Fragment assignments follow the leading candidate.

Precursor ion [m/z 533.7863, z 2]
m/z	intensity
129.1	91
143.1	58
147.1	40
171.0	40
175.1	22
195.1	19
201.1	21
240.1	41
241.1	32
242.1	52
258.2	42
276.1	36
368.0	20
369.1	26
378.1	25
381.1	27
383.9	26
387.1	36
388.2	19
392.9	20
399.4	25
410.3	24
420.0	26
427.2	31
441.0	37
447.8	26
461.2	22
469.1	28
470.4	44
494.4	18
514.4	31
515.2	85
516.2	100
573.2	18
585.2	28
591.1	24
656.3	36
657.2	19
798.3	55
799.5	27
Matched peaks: y(1) +R 175.1, y(3) +VL 387.1, y(4) +E 516.2, b(2) +KL 242.1, b(4) +AA 383.9, b(5)++ +S[Phospho] 276.1, y(5)-H3PO4 585.2, y(6)-H3PO4 656.3, y(6)-H3PO4 iso1 657.2
Ranking:
1. KLAAS[Phospho]EVLR, 99%
Modifications: phosphorylation on S5 | Formula: C43H80N13O16P | Intensity explained: 25% | Bonds covered: 5 of 8 | Measured neutral mass: 1065.558 Da

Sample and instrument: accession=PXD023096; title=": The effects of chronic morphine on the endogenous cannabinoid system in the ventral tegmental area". The biological material was derived from Rattus norvegicus. Experimental condition: strain: Sprague Dawley; material: ventral tegmental area tissue; extract: RIPA lysate, SDS-PAGE in-gel trypsin digest. MS/MS acquired on Orbitrap Fusion Lumos. Fragment m/z values are accurate only to about 0.5.